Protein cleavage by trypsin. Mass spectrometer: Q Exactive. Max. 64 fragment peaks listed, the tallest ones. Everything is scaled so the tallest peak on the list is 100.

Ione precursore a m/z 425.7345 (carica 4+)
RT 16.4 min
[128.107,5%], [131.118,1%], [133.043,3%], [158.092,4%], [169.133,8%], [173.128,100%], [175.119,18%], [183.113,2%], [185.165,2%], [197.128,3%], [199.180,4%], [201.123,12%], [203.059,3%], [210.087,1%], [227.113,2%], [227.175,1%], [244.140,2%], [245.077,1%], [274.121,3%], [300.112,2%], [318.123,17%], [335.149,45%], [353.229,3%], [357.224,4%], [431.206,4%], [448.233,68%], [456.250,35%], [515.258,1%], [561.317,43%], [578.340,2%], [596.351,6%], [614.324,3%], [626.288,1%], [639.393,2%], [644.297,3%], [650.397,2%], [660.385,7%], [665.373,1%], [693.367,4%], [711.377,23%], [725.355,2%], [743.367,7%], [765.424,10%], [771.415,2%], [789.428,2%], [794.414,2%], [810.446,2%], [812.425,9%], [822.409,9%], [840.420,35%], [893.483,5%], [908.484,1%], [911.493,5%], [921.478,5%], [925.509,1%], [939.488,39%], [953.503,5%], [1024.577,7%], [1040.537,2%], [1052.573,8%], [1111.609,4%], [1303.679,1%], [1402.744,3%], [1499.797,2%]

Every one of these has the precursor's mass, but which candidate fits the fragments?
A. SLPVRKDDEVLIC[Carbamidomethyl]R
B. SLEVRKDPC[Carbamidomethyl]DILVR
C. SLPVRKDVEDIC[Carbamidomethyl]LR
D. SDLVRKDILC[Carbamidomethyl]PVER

A fits best.

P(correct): 0.99
Fragment assignments: 133.043 -> immonium C(cam), 158.092 -> y1-NH3, 169.133 -> internal PV-CO, 173.128 -> a2, 175.119 -> y1, 183.113 -> b2-H2O, 197.128 -> internal PV, 199.180 -> internal LI-CO, 201.123 -> b2, 227.175 -> internal LI, 245.077 -> internal DE, 274.121 -> internal IC[Carbamidomethyl], 318.123 -> y2-NH3, 335.149 -> y2, 353.229 -> internal PVR, 431.206 -> y3-NH3, 448.233 -> y3, 456.250 -> b8++, 515.258 -> internal RKDD, 561.317 -> y4, 596.351 -> internal PVRKD, 660.385 -> y5, 693.367 -> y11-NH3++, 711.377 -> internal PVRKDD, 771.415 -> y6-H2O, 789.428 -> y6, 893.483 -> b8-H2O, 911.493 -> b8, 1040.537 -> b9, 1303.679 -> y10, 1402.744 -> y11, 1499.797 -> y12